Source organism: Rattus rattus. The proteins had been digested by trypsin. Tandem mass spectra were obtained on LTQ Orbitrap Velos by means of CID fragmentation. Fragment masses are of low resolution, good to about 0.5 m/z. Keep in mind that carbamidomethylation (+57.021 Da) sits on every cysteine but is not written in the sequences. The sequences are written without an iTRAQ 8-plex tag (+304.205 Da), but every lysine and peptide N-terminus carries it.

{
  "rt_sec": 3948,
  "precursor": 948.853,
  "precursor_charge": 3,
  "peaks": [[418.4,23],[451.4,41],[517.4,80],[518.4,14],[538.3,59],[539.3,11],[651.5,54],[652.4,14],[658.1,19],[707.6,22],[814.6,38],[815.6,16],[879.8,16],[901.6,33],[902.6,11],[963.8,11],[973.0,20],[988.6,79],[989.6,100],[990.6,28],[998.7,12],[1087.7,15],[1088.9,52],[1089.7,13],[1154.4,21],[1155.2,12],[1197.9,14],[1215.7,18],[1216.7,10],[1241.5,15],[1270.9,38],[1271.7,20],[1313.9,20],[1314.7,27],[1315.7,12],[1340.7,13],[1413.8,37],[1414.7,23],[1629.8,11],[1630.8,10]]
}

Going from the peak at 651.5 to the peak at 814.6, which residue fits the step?
Gap: 163.1 | Match: tyrosine (Y) | Residue mass: 163.1

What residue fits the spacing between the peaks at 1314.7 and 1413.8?
The residue mass of valine (V) is 99.1, which matches the gap of 99.1.

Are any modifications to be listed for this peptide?
Yes. To be listed: oxidation on M5.

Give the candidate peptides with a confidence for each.
1. LVPDM(+15.99)IPEVVSEQVSSYLSK, 99%

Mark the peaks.
b1 at 418.4, y1 at 451.4, b2 at 517.4, b2 isotope at 518.4, y2 at 538.3, y2 isotope at 539.3, y3 at 651.5, y3 isotope at 652.4, b9²⁺ at 658.1, b10²⁺ or y10-H2O²⁺ at 707.6, y4 at 814.6, b13²⁺ or y13²⁺ at 879.8, y5 at 901.6, y5 isotope at 902.6, b15-H2O²⁺ at 963.8, b15²⁺ at 973.0, y6 at 988.6, b6 at 989.6, b6 isotope at 990.6, y7 at 1087.7, b17-H2O²⁺ at 1088.9, b18²⁺ at 1154.4, b19²⁺ at 1197.9, b8 or y8 at 1215.7, b9 at 1314.7, b9 isotope at 1315.7, b10 at 1413.8, b10 isotope at 1414.7, b12 or y12 at 1629.8